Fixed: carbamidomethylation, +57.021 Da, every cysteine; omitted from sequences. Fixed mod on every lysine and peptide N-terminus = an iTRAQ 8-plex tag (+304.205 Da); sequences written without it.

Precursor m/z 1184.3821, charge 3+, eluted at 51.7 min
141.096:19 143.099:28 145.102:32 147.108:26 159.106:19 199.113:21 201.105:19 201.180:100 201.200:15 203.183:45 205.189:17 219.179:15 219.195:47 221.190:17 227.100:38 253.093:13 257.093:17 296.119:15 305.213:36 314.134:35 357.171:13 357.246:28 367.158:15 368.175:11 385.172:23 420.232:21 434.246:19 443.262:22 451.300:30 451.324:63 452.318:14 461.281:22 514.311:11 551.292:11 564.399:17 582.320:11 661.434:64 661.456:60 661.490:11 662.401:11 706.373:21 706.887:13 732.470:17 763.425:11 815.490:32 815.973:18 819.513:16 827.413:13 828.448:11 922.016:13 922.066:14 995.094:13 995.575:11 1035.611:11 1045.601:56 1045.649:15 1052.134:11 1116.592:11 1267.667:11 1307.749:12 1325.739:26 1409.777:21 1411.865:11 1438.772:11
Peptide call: ESKKEDLVFIFWAPESAPLK
Certainty: 90%
Competing matches: none close
Calculated monoisotopic mass: 3550.0522 Da
Mass error: +20.3 ppm
Neutral mass: 3550.124 Da
Order taken from the database: E1-D6, L7-F9, I10-A13, P14-E15, S16-A17
Fragment assignments:
451.324	y1 +K
564.399	y2 +L
661.456	y3 +P
819.513	y5 +SA
1045.601	y7 +PE
815.490	b6^2+
995.094	b9^2+ +LVF
514.311	y7-18^2+
305.213	cleaved tag

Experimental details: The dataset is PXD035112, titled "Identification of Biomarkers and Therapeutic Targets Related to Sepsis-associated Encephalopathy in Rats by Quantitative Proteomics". Sample origin: Rattus norvegicus. Sample conditions: strain: Sprague-Dawley; material: whole brain tissue; time: 24 h after surgery; mixed groups: cecal ligation and puncture sepsis and sham surgery. The proteins had been digested by trypsin. What were the spectra measured on? TripleTOF 5600.